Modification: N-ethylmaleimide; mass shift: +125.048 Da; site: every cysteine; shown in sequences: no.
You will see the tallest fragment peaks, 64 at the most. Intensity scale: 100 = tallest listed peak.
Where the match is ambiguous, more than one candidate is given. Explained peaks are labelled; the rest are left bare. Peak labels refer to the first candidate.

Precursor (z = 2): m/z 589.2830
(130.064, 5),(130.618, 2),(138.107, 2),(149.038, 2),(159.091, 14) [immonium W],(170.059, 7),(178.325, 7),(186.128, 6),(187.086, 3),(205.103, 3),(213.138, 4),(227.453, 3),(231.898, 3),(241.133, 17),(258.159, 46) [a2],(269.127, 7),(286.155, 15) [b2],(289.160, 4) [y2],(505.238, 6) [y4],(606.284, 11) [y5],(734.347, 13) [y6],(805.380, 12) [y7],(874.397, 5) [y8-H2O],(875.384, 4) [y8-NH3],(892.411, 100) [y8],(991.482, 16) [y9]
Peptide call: WVSAQTSENR, probability 0.99
Formula: C49H76N16O18 | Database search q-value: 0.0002 | Organism: Rhodotorula toruloides | Precursor neutral mass: 1176.551 Da | Residues the ladder does not order: S7-E8, N9-R10

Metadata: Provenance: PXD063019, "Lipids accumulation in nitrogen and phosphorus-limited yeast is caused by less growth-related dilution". Species listed for the study: Yarrowia lipolytica and Rhodotorula toruloides. Sample details: strain: IFO0880; material: cells; method: label-free data-dependent acquisition, Orbitrap Fusion Lumos. The digesting enzyme was trypsin. Fragmentation by HCD.